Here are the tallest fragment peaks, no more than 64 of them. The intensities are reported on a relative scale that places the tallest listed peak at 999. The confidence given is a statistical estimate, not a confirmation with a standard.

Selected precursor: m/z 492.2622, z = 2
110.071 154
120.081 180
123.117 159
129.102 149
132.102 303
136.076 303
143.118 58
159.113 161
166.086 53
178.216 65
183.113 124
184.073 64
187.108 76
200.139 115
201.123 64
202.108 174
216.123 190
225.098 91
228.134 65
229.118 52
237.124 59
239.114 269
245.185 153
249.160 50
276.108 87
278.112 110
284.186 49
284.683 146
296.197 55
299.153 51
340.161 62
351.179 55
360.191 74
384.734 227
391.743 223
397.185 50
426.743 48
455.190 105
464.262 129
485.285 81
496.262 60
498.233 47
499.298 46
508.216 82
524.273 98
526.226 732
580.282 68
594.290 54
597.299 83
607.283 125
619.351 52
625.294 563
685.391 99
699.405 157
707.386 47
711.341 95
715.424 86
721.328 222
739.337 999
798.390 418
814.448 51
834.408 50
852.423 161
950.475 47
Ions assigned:
110.07: immonium H
132.10: y1
200.14: NL-CO internal
228.13: NL internal
239.11: b2
245.19: y2
340.16: b3
455.19: b4
498.23: a5
508.22: b5-H2O
526.23: b5
597.30: a6
607.28: b6-H2O
625.29: b6
711.34: a7
721.33: b7-H2O
739.34: b7
834.41: b8-H2O
852.42: b8
Ranked matches:
1. THTDAVNLL - 0.99
Monoisotopic mass: 982.5084 Da
Precursor mass error: +1.5 ppm
Intensity explained: 48%
Bond coverage: 7 of 8
From protein: Tyrosine-protein phosphatase non-receptor type 13 (PTPN13, Q12923)
Residues: 1846-1854
Neutral mass: 982.510 Da
Residues whose order the peaks leave open: T1-H2

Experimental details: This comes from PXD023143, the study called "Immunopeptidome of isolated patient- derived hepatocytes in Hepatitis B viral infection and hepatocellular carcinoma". Sampled organism(s): Homo sapiens. Experimental condition: extract: HLA-I bound peptides (immunoprecipitation). No protease was used to prepare these peptides. Recorded with HCD fragmentation (instrument: Orbitrap Fusion Lumos).